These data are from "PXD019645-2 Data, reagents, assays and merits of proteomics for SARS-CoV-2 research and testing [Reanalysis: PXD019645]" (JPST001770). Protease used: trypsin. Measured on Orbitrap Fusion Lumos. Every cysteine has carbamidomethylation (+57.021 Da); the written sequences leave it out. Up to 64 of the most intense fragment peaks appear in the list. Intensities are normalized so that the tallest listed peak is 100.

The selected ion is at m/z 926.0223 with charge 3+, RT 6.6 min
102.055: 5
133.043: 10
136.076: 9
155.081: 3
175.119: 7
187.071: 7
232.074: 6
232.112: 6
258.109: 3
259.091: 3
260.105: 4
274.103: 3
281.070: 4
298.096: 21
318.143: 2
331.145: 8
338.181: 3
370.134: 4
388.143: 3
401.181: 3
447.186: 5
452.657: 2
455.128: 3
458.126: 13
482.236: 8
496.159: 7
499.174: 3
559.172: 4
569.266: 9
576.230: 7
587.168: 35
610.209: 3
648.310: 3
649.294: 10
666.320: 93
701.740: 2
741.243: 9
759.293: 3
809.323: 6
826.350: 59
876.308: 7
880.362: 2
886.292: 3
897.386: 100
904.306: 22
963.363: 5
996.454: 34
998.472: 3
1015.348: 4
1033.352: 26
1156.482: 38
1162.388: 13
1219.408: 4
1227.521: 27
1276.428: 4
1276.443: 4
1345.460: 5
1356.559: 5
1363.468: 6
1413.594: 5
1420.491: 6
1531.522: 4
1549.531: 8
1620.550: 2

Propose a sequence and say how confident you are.
CHCEPGYEEGGSGEACVACPSGSYR - almost certain

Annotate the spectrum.
102.055: immonium E, 133.043: a1, 136.076: immonium Y, 155.081: internal PG, 175.119: y1, 187.071: internal EG, 232.074: internal AC, 232.112: internal CV-CO, 258.109: internal GEA, 259.091: internal EE, 260.105: internal CV, 274.103: internal SGE, 298.096: b2, 318.143: internal PGY, 331.145: internal ACV, 338.181: y2, 447.186: internal EPGY, 452.657: b7 2+, 458.126: b3, 482.236: y4, 559.172: a4, 569.266: y5, 576.230: internal PGYEE, 587.168: b4, 610.209: b10 2+, 648.310: y6-H2O, 649.294: y6-NH3, 666.320: y6, 701.740: b13-H2O 2+, 741.243: b6, 809.323: y7-NH3, 826.350: y7, 876.308: a7, 880.362: y8-NH3, 886.292: b7-H2O, 897.386: y8, 904.306: b7, 996.454: y9, 1033.352: b8, 1156.482: y10, 1162.388: b9, 1219.408: b10, 1227.521: y11, 1276.443: b11, 1345.460: b12-H2O, 1356.559: y12, 1363.468: b12, 1413.594: y13, 1420.491: b13, 1531.522: b14-H2O, 1549.531: b14, 1620.550: b15

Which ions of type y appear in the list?
y1, y2, y4, y5, y6, y7, y8, y9, y10, y11, y12 and y13.

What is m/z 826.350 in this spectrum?
m/z 826.350 = y7; the last 7 residues (CPSGSYR), charge 1+.